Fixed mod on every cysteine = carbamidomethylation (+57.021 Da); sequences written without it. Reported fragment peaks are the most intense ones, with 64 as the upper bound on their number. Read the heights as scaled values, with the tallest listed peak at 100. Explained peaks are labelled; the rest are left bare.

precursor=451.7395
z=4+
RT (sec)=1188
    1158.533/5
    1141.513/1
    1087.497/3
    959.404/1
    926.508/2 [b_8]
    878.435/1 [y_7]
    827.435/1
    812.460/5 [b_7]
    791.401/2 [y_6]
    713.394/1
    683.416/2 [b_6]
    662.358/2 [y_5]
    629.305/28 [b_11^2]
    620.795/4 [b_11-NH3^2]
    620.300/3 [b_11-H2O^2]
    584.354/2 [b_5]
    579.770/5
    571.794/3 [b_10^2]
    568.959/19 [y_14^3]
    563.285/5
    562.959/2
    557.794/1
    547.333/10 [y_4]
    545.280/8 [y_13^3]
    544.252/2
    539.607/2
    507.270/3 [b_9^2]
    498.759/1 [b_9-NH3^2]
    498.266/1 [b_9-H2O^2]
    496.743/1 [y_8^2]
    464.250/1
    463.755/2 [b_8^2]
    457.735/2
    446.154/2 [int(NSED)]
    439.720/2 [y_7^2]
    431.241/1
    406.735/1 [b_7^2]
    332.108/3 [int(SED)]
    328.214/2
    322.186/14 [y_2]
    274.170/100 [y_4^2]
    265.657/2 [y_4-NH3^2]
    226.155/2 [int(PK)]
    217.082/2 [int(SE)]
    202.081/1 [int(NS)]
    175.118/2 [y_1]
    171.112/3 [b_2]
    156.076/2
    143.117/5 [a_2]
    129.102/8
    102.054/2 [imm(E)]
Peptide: VAKREVENSEDPKFR (prob. 99%)
Modified residues: none
Monoisotopic mass: 1802.9275 Da
Precursor error: +0.8 ppm
Intensity explained: 84%
From protein: Vinculin (VCL, P18206)
Location: 766-780
Organism: Homo sapiens
Order not shown by the fragments: K3-E5, P12-K13

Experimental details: The sample was prepared from Homo sapiens. Dissociation method: HCD.